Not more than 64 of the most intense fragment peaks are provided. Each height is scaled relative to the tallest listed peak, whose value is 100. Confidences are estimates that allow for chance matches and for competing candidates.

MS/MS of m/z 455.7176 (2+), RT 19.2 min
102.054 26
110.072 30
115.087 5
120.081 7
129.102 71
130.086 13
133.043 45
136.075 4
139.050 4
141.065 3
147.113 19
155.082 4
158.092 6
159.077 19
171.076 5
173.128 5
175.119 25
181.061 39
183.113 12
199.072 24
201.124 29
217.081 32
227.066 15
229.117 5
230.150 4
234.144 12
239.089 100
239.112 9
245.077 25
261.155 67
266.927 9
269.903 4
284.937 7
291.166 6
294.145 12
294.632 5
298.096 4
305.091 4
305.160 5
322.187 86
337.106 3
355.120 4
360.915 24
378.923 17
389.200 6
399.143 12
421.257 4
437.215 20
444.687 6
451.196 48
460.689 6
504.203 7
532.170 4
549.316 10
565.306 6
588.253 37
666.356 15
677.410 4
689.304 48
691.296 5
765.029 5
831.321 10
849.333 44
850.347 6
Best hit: DETKDFR
P(correct): 98%
Calculated mass: 909.4192 Da | Mass error: +1.6 ppm | Explained intensity: 24% | Cleavages seen: 5 of 6 | Protein: Uncharacterized protein (TPHV1_30160, A0A0B7GZ68) | Residues: 899-905 | Residues the ladder does not order: D1-E2
Peak annotations: 322.187 -> y2, 217.081 -> a2, 102.054 -> E immonium, 245.077 -> b2, 175.119 -> y1, 437.215 -> y3, 666.356 -> y5, 227.066 -> b2-18, 120.081 -> F immonium, 158.092 -> y1-17, 565.306 -> y4, 389.200 -> y6-18^2+, 305.160 -> y2-17
Further peaks fit a co-eluting peptide: EDLSAC[Carbamidomethyl]THC[Carbamidomethyl]GSK (3+), giving 147.113 -> y1, 234.144 -> y2, 291.166 -> y3, 451.196 -> y4, 588.253 -> y5, 689.304 -> y6, 849.333 -> y7

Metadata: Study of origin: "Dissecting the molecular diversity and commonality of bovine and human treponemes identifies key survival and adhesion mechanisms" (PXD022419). Comparative genomics of bovine digital dermatitis treponemes, human treponemes and a bovine gastrointestinal treponeme, supported by shotgun proteomics of the sequenced strains grown in routine culture. Proteomes were used to confirm expression of genes unique to bovine strains, such as the phosphate utilisation cluster and the mannuronic acid sugar pathway. Recorded for this sample: material: cell pellet. The protease used was trypsin. The mass spectrometer was Q Exactive.